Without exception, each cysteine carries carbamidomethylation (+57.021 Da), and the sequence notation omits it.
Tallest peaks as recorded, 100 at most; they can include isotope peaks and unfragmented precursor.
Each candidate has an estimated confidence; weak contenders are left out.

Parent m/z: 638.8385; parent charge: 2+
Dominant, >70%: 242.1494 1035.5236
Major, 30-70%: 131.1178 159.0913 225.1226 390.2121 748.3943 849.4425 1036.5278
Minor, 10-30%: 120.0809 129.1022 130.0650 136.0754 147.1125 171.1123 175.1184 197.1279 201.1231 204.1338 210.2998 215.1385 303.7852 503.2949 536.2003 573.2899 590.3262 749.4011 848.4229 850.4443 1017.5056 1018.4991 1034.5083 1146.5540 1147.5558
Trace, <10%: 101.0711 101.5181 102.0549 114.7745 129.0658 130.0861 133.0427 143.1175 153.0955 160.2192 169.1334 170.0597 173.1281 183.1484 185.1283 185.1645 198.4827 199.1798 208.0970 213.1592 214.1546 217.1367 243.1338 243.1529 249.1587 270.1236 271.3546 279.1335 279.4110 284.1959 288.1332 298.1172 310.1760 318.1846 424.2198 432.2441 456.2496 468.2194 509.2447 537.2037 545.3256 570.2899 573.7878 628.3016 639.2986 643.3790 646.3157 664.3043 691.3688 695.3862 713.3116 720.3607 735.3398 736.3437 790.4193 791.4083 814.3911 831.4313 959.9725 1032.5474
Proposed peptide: LQWTGTSLWGK
Est. probability: 99%
PTMs: none | Formula: C60H89N15O16 | Calculated monoisotopic mass: 1275.6612 Da | Mass error: +1.0 ppm | Explained intensity: 57% | Bond coverage: 9 of 10 | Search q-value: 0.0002 | Observed mass: 1275.662 Da
Fragment ions: y1 (147.1125) | y2 (204.1338) | y3 (390.2121) | y4 (503.2949) | y5 (590.3262) | y6 (691.3688) | y7 (748.3943) | y8 (849.4425) | y9 (1035.5236) | b2 (242.1494) | y1-H2O (129.1022) | y1-NH3 (130.0861) | y8-H2O (831.4313) | y9-H2O (1017.5056) | y10-NH3 (1146.5540) | y10-H2O^2+ (573.2899) | b2-NH3 (225.1226) | a2 (214.1546) | int. SL-CO (173.1281) | int. SL (201.1231) | int. WT-H2O (270.1236) | int. WT (288.1332) | immonium Q (101.0711) | immonium W (159.0913) | b2 M+1 (243.1529) | y10-H2O^2+ M+1 (573.7878) | y7 M+1 (749.4011) | y8 M+1 (850.4443) | y9 M+1 (1036.5278) | y10-NH3 M+1 (1147.5558)

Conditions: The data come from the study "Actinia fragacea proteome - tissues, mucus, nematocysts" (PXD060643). Organism(s): Actinia fragacea. Conditions of this sample: material: nematocysts; extract: SDT buffer protein extract, trypsin digest. enzyme=trypsin. For these measurements the instrument was Q Exactive HF.